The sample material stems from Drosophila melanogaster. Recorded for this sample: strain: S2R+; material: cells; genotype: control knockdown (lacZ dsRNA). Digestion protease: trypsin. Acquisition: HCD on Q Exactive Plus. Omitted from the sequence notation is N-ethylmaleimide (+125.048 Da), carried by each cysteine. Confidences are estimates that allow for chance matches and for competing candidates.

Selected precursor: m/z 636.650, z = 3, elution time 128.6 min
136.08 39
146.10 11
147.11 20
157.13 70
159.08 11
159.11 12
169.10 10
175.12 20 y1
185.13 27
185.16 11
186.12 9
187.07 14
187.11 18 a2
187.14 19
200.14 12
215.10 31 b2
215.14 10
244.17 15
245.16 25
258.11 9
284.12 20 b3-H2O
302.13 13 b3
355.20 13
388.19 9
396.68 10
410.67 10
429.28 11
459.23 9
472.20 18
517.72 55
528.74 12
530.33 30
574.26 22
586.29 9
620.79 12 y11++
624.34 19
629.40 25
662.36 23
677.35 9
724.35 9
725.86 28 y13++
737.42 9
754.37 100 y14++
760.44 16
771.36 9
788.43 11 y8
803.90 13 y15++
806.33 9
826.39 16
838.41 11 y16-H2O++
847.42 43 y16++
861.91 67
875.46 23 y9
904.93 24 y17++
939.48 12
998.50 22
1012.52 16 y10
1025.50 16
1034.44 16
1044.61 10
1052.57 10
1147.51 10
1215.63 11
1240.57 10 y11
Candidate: VDSVGPLCHSGGVSELAR, confident
Elemental formula: C80H130N24O28S
Bond coverage: 10 of 17
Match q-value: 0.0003
Source protein: Uncharacterized protein DmX (Rbcn-3A, Q24593)
Protein positions: 877-894
Organism: Drosophila melanogaster
Order taken from the database: P6-L7, G11-A17